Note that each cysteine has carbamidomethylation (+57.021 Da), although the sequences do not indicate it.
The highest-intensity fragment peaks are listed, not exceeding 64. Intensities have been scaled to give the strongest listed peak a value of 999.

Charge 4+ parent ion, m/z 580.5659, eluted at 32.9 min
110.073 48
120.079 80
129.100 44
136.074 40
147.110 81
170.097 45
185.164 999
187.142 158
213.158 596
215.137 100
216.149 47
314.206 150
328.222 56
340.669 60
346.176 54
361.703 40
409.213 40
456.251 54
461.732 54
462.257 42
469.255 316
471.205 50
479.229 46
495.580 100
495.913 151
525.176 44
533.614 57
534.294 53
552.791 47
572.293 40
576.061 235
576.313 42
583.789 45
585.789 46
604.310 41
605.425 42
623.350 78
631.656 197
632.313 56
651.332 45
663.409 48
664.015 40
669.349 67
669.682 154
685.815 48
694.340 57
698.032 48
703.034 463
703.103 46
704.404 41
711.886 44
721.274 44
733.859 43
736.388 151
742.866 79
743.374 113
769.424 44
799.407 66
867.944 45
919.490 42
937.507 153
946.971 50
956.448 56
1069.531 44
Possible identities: {"LVTLASHLPSDFTPAVHASLDK": 0.99}
Mods: none
Formula: C105H167N27O32
Monoisotopic mass: 2318.2270 Da
Mass error: +3.2 ppm
Cleavages seen: 11 of 21
From protein: Hemoglobin subunit alpha (HBA, P01966)
Organism: Bos taurus
Neutral mass: 2318.234 Da
Residues whose order the peaks leave open: L1-V2, A5-S6, S10-T13, P14-A15, V16-A18, S19-D21
What each peak is:
m/z 110.07: immonium H
m/z 120.08: immonium F
m/z 129.10: y1-H2O
m/z 147.11: y1
m/z 185.16: a2
m/z 187.14: int. TL-CO
m/z 213.16: b2
m/z 215.14: int. TL
m/z 314.21: b3
m/z 346.18: int. FTP
m/z 462.26: y4
m/z 469.26: y9²⁺
m/z 495.58: y14³⁺
m/z 495.91: y14³⁺ 13C
m/z 576.06: parent-H2O⁴⁺
m/z 576.31: parent-NH3⁴⁺
m/z 631.66: y18³⁺
m/z 669.35: y19³⁺
m/z 669.68: y19³⁺ 13C
m/z 694.34: y13²⁺
m/z 703.03: y20³⁺
m/z 704.40: b7-H2O
m/z 733.86: y14-H2O²⁺
m/z 742.87: y14²⁺
m/z 743.37: y14²⁺ 13C
m/z 769.42: y7
m/z 799.41: y15²⁺
m/z 867.94: y16²⁺
m/z 919.49: y9-H2O
m/z 937.51: y9
m/z 946.97: y18²⁺

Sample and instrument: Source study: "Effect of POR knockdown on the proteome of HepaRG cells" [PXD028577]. The analysed material came from Homo sapiens. Proteomic effects of CRISPR/Cas9-mediated POR knockdown in the human hepatic cell line HepaRG were studied. Two independent POR knockdown lines were compared with a vector control line using label-free LC-MS/MS, with three biological replicates each. Conditions of this sample: strain: HepaRG; material: differentiated HepaRG cells. Proteins were cut into peptides with trypsin. Acquisition instrument: 6550 iFunnel Q-TOF LC/MS.